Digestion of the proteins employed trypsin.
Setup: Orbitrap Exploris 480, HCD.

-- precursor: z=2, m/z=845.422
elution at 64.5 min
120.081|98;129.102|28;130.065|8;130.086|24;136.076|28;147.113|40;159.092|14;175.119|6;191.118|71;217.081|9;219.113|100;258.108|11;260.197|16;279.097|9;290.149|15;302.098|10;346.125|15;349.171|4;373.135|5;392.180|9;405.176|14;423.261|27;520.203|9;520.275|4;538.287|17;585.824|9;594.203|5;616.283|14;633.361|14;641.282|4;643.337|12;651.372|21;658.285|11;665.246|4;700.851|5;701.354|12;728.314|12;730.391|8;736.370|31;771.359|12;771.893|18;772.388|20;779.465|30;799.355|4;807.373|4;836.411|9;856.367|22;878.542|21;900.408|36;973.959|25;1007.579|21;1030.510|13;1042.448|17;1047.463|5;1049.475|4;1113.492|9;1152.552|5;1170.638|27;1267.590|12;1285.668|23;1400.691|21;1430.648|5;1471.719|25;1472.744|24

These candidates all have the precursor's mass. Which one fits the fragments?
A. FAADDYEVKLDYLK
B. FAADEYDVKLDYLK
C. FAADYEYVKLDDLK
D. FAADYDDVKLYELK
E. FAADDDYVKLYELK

Answer: A
Ion matches (b and y): 24 for A, 20 for B, 13 for C, 14 for D and 16 for E.

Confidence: very strong
What each peak is:
| m/z | ion |
|---|---|
| 147.113 | y1 +K |
| 260.197 | y2 +L |
| 423.261 | y3 +Y |
| 538.287 | y4 +D |
| 651.372 | y5 +L |
| 779.465 | y6 +K |
| 878.542 | y7 +V |
| 1007.579 | y8 +E |
| 1170.638 | y9 +Y |
| 585.824 | y9^2 |
| 1285.668 | y10 +D |
| 643.337 | y10^2 |
| 1400.691 | y11 +D |
| 700.851 | y11^2 |
| 1471.719 | y12 +A |
| 736.370 | y12^2 |
| 771.893 | y13^2 +A |
| 219.113 | b2 +FA |
| 290.149 | b3 +A |
| 405.176 | b4 +D |
| 520.203 | b5 +D |
| 1152.552 | b10 |
| 1267.590 | b11 +D |
| 1430.648 | b12 +Y |
| 129.102 | y1-18 |
| 130.086 | y1-17 |
| 520.275 | y4-18 |
| 633.361 | y5-18 |
| 191.118 | a2 |
| 836.411 | p-18^2 |
| 258.108 | int. AAD |
| 279.097 | int. DY |
| 302.098 | int. ADD |
| 373.135 | int. AADD |
| 392.180 | int. YEV |
| 120.081 | imm F |
| 136.076 | imm Y |
| 772.388 | y13^2 M+1 |